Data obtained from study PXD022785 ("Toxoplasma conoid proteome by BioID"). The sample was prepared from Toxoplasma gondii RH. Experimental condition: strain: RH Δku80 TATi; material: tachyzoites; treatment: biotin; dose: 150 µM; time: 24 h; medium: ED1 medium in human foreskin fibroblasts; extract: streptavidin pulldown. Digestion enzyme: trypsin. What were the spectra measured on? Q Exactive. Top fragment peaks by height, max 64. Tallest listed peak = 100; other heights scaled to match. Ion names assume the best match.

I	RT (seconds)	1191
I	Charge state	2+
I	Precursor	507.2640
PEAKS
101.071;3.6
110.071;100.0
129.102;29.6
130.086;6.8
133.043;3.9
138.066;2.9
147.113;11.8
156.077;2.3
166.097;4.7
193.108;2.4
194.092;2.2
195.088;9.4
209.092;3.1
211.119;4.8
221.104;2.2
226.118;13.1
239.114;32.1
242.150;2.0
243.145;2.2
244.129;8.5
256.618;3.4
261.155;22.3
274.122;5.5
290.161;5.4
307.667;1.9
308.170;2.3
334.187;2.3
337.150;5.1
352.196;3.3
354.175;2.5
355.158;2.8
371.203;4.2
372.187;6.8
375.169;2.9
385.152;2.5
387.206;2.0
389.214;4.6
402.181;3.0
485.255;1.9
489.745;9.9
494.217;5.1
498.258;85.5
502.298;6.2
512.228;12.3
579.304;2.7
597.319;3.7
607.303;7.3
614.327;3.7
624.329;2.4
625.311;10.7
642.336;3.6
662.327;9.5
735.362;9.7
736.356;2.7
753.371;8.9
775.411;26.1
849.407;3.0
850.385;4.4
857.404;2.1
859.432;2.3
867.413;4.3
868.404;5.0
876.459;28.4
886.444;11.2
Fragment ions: y(1) (147.113), y(2) (261.155), y(3) (389.214), y(4) (502.298), y(5) (662.327), y(6) (775.411), y(7) (876.459), b(2) (239.114), b(3) (352.196), b(4) (512.228), b(4)++ (256.618), b(5) (625.311), b(6) (753.371), b(7) (867.413), y(1)-H2O (129.102), y(1)-NH3 (130.086), y(2)-H2O (243.145), y(2)-NH3 (244.129), y(3)-H2O (371.203), y(3)-NH3 (372.187), y(7)-NH3 (859.432), b(2)-H2O (221.104), b(3)-H2O (334.187), b(4)-H2O (494.217), b(5)-H2O (607.303), b(6)-H2O (735.362), b(7)-H2O (849.407), b(7)-NH3 (850.385), a(2) (211.119), a(5) (597.319), p-H2O++ (498.258), internal-LQ (242.150), internal-LC(+57.02) (274.122), internal-TLC(+57.02) (375.169), internal-LC(+57.02)L (387.206), internal-C(+57.02)LQ (402.181), immonium Q (101.071), immonium H (110.071), immonium C(cam) (133.043)
Match: HTLC(+57.02)LQNK (confident)
PTMs: carbamidomethylation on C4
Backbone bonds with an ion: 7 of 7
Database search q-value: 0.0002
Order taken from the database: none